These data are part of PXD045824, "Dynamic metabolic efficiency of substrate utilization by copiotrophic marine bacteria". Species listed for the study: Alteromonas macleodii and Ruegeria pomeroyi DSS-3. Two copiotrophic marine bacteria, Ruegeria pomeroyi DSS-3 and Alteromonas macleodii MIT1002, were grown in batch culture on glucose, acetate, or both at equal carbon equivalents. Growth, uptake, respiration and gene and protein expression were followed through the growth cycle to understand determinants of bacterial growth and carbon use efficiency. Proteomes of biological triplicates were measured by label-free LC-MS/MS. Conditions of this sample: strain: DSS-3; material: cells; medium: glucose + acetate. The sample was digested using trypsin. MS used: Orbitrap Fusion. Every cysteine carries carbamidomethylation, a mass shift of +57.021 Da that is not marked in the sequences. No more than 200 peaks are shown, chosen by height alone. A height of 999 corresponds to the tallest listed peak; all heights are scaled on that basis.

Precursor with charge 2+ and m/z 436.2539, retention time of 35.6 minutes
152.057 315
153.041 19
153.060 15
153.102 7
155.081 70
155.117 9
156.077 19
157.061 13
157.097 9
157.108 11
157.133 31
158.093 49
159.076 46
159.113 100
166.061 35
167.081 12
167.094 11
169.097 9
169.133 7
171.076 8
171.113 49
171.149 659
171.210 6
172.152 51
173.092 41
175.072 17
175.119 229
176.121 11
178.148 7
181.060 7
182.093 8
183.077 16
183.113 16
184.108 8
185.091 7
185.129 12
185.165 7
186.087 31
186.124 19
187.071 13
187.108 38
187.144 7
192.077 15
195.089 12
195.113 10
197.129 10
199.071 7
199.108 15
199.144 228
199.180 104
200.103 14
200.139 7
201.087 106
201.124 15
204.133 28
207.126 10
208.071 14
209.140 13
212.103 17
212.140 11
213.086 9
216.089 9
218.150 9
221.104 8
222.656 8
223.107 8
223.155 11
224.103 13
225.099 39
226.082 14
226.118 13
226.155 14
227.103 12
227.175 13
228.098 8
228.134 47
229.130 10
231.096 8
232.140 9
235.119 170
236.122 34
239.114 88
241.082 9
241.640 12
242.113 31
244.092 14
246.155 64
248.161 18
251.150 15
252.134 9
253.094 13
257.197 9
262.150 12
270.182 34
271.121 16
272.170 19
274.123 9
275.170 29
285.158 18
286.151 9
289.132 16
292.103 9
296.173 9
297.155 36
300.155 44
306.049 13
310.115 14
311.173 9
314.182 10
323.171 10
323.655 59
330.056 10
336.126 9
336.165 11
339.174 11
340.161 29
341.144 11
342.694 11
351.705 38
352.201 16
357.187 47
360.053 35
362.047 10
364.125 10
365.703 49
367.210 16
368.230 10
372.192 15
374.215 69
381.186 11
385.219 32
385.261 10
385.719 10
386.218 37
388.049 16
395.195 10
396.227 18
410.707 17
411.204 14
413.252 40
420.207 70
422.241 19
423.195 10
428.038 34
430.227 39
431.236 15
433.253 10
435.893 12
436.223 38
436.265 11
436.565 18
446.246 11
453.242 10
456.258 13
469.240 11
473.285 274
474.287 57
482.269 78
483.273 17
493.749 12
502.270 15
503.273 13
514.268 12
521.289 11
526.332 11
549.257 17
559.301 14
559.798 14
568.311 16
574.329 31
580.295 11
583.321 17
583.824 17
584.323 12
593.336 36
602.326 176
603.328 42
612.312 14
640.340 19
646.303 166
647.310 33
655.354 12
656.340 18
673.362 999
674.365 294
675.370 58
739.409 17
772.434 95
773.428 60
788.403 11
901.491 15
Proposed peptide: VVAEVQAR - 99%
Modifications: none | Elemental formula: C37H66N12O12 | Monoisotopic mass: 870.4923 Da | Explained intensity: 51% | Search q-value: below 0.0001 | Protein: Oxidoreductase, zinc-binding dehydrogenase family (SPO1852, Q5LSB6) | Position in protein: 297-304 | Precursor neutral mass: 870.493 Da | Residues the ladder does not order: none
Labelled peaks: 157.108 = y1-18; 158.093 = y1-17; 171.113 = int. VA; 171.149 = a2; 172.152 = a2 13C; 173.092 = int. AE-28; 175.119 = y1; 176.121 = y1 13C; 183.077 = int. AE-18; 199.144 = b2; 200.103 = int. QA; 200.139 = int. VQ-28; 201.087 = int. AE; 228.134 = int. VQ; 229.130 = y2-17; 246.155 = y2; 270.182 = b3; 300.155 = int. VAE; 357.187 = y3-17; 374.215 = y3; 456.258 = y4-17; 473.285 = y4; 474.287 = y4 13C; 602.326 = y5; 603.328 = y5 13C; 655.354 = y6-18; 656.340 = y6-17; 673.362 = y6; 674.365 = y6 13C; 675.370 = y6 13C2; 772.434 = y7